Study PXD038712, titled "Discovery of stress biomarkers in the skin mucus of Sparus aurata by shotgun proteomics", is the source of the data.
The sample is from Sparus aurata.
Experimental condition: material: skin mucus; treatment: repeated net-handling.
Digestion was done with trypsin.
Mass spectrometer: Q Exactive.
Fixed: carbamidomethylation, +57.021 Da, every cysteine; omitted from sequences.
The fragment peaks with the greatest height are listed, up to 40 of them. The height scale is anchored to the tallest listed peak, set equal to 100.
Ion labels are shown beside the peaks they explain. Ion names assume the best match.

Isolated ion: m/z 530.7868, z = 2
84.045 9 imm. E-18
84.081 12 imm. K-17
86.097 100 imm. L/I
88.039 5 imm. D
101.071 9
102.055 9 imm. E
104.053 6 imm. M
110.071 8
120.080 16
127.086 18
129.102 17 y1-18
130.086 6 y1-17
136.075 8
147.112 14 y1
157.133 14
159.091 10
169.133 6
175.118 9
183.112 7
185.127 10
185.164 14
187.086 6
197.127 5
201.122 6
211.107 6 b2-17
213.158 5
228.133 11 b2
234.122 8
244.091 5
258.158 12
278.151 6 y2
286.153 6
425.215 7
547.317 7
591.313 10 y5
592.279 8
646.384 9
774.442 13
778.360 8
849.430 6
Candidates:
1) LNEIVDVMK: almost certain, 99%
Mods: none; Precursor mass error: -4.1 ppm; Share of listed intensity explained: 46%; Cleavages seen: 4 of 8; Protein's organism: Sparus aurata